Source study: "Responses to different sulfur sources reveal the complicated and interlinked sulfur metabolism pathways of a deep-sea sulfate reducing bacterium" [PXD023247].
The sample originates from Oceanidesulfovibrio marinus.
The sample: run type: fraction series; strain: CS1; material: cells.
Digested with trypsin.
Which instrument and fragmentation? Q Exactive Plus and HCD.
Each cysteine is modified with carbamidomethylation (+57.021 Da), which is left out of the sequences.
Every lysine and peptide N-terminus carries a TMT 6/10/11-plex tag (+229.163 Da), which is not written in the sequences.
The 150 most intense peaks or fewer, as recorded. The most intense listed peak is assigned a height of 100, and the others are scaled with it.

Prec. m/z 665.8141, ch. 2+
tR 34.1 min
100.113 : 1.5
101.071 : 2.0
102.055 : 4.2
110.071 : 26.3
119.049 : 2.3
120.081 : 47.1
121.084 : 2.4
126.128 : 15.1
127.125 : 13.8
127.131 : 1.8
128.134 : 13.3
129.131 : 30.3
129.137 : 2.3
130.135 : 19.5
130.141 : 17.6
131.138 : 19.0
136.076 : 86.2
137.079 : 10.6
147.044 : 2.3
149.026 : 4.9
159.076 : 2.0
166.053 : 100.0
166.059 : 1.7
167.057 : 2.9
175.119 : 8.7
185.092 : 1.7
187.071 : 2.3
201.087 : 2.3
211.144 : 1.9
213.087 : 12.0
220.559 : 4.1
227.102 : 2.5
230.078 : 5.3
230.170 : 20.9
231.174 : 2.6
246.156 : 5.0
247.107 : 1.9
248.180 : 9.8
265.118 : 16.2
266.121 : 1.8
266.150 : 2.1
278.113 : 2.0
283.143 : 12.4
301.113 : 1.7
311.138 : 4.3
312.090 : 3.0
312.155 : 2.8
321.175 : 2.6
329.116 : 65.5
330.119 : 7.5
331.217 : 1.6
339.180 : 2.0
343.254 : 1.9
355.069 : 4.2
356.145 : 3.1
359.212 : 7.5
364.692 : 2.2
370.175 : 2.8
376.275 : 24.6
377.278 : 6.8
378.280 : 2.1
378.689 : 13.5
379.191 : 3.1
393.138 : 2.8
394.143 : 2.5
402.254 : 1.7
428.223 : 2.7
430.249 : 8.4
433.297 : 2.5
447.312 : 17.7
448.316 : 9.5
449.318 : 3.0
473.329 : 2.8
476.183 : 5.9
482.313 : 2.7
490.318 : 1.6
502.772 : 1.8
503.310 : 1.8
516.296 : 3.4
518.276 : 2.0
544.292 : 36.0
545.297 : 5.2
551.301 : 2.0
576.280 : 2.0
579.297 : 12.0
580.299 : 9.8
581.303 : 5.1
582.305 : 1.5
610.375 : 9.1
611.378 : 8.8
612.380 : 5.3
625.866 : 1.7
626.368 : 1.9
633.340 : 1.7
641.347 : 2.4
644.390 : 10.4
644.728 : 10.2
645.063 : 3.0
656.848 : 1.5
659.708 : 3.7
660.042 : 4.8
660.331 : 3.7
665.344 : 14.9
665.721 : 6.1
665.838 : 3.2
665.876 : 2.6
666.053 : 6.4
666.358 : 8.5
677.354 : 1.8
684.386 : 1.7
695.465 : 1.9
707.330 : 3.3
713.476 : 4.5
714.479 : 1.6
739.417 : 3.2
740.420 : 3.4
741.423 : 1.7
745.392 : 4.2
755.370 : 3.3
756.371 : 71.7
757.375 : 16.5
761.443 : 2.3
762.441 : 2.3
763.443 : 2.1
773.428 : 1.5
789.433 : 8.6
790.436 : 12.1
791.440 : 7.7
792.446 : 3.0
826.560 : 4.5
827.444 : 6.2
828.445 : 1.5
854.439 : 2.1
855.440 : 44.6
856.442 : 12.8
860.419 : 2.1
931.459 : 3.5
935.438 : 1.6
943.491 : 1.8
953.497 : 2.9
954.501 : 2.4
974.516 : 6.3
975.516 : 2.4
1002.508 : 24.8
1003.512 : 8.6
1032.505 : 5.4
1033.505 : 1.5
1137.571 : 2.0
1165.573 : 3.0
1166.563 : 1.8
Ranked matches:
1. EANPDVFYM(+15.99) [high]
Chemical formula: C57[13C]4H88N11[15N]O19S
Calculated mass: 1329.6114 Da
Precursor mass error: +1.7 ppm
Share of listed intensity explained: 64%
Cleavages seen: 8 of 8
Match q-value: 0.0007
Source protein: Branched-chain amino acid ABC transporter substrate-binding protein (DQK91_04950, A0A6P1ZNW6)
Cleavage: one end was not made by the enzyme
Assignments: imm E = 102.06 | imm F = 120.08 | imm F isotope = 121.08 | tag reporter = 126.13 | tag reporter = 127.13 | tag reporter = 127.13 | tag reporter = 128.13 | tag reporter = 129.13 | tag reporter = 129.14 | tag reporter = 130.14 | tag reporter = 130.14 | tag reporter = 131.14 | imm Y = 136.08 | imm Y isotope = 137.08 | y1 = 166.05 | y1 isotope = 167.06 | internal PD-CO = 185.09 | internal PD = 213.09 | cleaved tag = 230.17 | cleaved tag isotope = 231.17 | y2-CH4SO = 265.12 | y2-CH4SO isotope = 266.12 | internal FY-CO = 283.14 | internal FY = 311.14 | internal PDV = 312.16 | y2 = 329.12 | y2 isotope = 330.12 | a1 = 331.22 | b1 = 359.21 | a2 = 402.25 | b2 = 430.25 | y3 = 476.18 | a3 = 516.30 | b3 = 544.29 | b3 isotope = 545.30 | b4 = 641.35 | b5 = 756.37 | b5 isotope = 757.38 | a6 = 827.44 | a6 isotope = 828.45 | b6 = 855.44 | b6 isotope = 856.44 | a7 = 974.52 | a7 isotope = 975.52 | b7 = 1002.51 | b7 isotope = 1003.51 | a8 = 1137.57 | b8 = 1165.57